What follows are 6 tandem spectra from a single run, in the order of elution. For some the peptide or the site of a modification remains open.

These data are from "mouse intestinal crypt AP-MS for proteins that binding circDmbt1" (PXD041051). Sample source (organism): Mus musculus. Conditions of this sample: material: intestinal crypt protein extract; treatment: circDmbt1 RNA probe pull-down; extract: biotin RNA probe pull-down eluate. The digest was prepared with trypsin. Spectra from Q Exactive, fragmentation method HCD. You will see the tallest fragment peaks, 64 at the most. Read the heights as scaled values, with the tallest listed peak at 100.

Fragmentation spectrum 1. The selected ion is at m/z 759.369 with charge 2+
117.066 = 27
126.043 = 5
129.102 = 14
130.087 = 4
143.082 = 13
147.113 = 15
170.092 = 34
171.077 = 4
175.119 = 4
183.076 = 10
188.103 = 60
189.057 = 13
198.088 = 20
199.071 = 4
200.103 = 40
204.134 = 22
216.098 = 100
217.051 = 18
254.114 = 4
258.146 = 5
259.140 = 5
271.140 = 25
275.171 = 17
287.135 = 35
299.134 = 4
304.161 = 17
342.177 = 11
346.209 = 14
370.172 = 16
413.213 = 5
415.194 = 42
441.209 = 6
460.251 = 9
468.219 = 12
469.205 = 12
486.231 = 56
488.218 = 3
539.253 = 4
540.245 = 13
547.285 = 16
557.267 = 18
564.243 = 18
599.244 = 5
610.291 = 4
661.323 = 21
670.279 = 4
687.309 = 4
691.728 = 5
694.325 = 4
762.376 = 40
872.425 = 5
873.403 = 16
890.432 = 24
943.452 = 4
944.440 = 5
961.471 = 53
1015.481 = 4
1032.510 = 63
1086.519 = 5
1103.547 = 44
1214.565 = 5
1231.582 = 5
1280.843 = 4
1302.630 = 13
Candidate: [Carbamidomethyl]-SAAQAAAQTNSNAAGK (prob. 0.70)
Labelled peaks:
  147.113 y1
  204.134 y2
  275.171 y3
  346.209 y4
  460.251 y5
  547.285 y6
  661.323 y7
  762.376 y8
  890.432 y9
  961.471 y10
  1032.510 y11
  1103.547 y12
  1302.630 y14
  216.098 b2
  287.135 b3
  415.194 b4
  486.231 b5
  557.267 b6
  129.102 y1-H2O
  130.087 y1-NH3
  258.146 y3-NH3
  872.425 y9-H2O
  873.403 y9-NH3
  943.452 y10-H2O
  944.440 y10-NH3
  1015.481 y11-NH3
  1086.519 y12-NH3
  198.088 b2-H2O
  468.219 b5-H2O
  469.205 b5-NH3
  539.253 b6-H2O
  540.245 b6-NH3
  610.291 b7-H2O
  117.066 a1
  188.103 a2
  259.140 a3
  143.082 internal-AA
  200.103 internal-AQ
  271.140 internal-AAQ
  342.177 internal-AAQA

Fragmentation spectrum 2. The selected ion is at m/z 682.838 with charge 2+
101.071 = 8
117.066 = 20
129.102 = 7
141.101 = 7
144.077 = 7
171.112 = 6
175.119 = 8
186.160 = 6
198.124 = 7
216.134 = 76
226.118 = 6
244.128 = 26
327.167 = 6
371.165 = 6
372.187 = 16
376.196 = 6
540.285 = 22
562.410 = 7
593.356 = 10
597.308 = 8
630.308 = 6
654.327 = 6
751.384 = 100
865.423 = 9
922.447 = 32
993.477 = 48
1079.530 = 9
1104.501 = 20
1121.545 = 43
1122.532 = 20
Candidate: [Carbamidomethyl]-SVQAGNPGGPGPGGR (prob. 0.65)
Labelled peaks:
  175.119 y1
  540.285 y6
  597.308 y7
  654.327 y8
  751.384 y9
  376.196 y9++
  865.423 y10
  993.477 y12
  1121.545 y13
  244.128 b2
  372.187 b3
  922.447 b10
  1104.501 y13-NH3
  226.118 b2-H2O
  117.066 a1
  216.134 a2
  371.165 internal-QAGN
  101.071 imm(Q)

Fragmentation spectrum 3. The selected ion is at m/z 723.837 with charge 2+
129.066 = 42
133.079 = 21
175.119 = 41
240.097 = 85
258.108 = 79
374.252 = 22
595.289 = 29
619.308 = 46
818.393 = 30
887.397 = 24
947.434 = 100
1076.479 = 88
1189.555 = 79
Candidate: EQLEEE[Carbamidomethyl]EEAKR (prob. 0.25) or EQLEEEE[Carbamidomethyl]EAKR (prob. 0.25) or EQLEEEEE[Carbamidomethyl]AKR (prob. 0.25)
These differ only in where the modification sits.
Labelled peaks (first sequence):
  175.119 y1
  374.252 y3
  818.393 y6
  947.434 y7
  1076.479 y8
  1189.555 y9
  595.289 y9++
  258.108 b2
  240.097 b2-H2O

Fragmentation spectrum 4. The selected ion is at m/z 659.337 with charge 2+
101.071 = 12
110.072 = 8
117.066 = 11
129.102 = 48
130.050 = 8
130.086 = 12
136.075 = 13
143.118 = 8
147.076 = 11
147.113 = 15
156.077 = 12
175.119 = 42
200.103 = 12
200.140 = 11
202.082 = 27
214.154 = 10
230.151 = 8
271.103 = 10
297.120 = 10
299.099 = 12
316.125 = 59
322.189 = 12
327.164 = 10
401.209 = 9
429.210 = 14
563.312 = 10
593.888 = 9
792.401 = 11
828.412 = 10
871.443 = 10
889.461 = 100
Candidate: [Carbamidomethyl]-SGNIPAGTTVDTK (prob. 0.65)
Labelled peaks:
  147.113 y1
  792.401 y8
  889.461 y9
  202.082 b2
  316.125 b3
  429.210 b4
  129.102 y1-H2O
  130.086 y1-NH3
  230.151 y2-H2O
  871.443 y9-H2O
  299.099 b3-NH3
  117.066 a1
  327.164 internal-PAGT

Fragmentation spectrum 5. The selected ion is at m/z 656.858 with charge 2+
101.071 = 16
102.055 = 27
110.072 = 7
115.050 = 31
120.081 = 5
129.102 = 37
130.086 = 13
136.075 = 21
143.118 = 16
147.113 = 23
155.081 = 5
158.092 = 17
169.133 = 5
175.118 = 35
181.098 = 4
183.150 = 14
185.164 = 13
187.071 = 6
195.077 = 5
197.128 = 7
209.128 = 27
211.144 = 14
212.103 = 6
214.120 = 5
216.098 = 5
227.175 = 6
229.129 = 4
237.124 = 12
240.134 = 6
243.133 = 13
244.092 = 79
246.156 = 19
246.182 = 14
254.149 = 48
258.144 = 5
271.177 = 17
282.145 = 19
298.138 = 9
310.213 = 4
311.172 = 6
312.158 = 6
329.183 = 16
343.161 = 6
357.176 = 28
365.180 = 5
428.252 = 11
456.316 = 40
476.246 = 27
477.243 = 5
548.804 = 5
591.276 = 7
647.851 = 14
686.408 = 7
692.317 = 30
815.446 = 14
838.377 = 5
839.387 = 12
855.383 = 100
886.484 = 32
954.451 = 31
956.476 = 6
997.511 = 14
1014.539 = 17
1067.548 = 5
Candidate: [Carbamidomethyl]-QLQAETEPIVK (prob. 0.65)
Labelled peaks:
  147.113 y1
  246.182 y2
  456.316 y4
  686.408 y6
  815.446 y7
  886.484 y8
  1014.539 y9
  954.451 b8
  1067.548 b9
  129.102 y1-H2O
  130.086 y1-NH3
  997.511 y9-NH3
  282.145 b2-NH3
  839.387 b7-H2O
  158.092 a1
  271.177 a2
  647.851 precursor-H2O++
  310.213 internal-PIV
  101.071 imm(Q)
  102.055 imm(E)

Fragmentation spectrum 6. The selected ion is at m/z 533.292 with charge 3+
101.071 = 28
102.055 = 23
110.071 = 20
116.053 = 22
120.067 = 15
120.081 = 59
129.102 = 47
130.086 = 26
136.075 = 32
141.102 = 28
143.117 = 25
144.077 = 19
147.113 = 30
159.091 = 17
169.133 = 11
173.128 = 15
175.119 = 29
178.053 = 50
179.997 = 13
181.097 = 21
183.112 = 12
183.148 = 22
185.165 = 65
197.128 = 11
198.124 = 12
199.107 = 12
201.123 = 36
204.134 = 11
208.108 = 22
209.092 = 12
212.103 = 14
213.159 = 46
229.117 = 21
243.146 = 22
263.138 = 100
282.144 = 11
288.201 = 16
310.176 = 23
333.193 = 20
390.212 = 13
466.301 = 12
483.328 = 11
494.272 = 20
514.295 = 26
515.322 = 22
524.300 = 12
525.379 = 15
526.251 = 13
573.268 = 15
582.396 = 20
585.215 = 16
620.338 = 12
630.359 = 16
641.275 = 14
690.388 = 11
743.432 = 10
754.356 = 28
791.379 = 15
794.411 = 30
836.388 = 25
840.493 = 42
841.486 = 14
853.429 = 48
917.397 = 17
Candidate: unknown